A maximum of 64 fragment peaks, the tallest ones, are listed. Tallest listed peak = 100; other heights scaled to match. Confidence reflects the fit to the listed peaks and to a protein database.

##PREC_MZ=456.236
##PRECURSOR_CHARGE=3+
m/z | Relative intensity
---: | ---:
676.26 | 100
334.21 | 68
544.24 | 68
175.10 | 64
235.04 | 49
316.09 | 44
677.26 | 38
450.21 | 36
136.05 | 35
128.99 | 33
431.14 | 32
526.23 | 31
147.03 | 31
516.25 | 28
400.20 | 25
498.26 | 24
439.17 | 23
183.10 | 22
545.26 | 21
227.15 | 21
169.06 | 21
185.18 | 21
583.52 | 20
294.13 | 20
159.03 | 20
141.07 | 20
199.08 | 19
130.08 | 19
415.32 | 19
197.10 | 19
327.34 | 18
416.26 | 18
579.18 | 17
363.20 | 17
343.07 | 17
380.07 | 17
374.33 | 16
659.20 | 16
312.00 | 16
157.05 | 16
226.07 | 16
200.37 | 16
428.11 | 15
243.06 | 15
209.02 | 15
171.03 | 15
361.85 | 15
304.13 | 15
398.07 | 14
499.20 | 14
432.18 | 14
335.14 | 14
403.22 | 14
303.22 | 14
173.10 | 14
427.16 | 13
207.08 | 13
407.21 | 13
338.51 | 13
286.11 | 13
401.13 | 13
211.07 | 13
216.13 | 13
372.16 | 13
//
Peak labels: {"y1 +R": 175.10, "y2 +Q": 303.22, "y3 +F": 450.21, "y4 +E": 579.18, "y5 +P": 676.26, "y5^2+": 338.51, "b2 +HP": 235.04, "b3 +V": 334.21, "b4 +P": 431.14, "b4^2+": 216.13, "b5 +L": 544.24, "y1-H2O": 157.05, "y2-NH3": 286.11, "b3-H2O": 316.09, "a2": 207.08, "a4 or y6-H2O^2+": 403.22, "b5 isotope": 545.26, "y5 isotope": 677.26}
Proposed peptides:
1) HPVPLM(+15.99)PEFQR (prob. 0.99)
Mods: oxidation on M6; Formula: C62H95N17O16S; Calculated mass: 1365.6863 Da; Share of listed intensity explained: 42%; Backbone bonds with an ion: 9 of 10; Protein match: BMP/retinoic acid-inducible neural-specific protein 1 (Brinp1, Q925T8); Protein's organism: Rattus norvegicus

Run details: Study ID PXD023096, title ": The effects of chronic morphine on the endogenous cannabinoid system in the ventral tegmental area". Derived from Rattus norvegicus. Experimental condition: strain: Sprague Dawley; material: ventral tegmental area tissue; extract: RIPA lysate, SDS-PAGE in-gel trypsin digest. For these measurements the instrument was Orbitrap Fusion Lumos. Fragment tolerance: 0.5 m/z.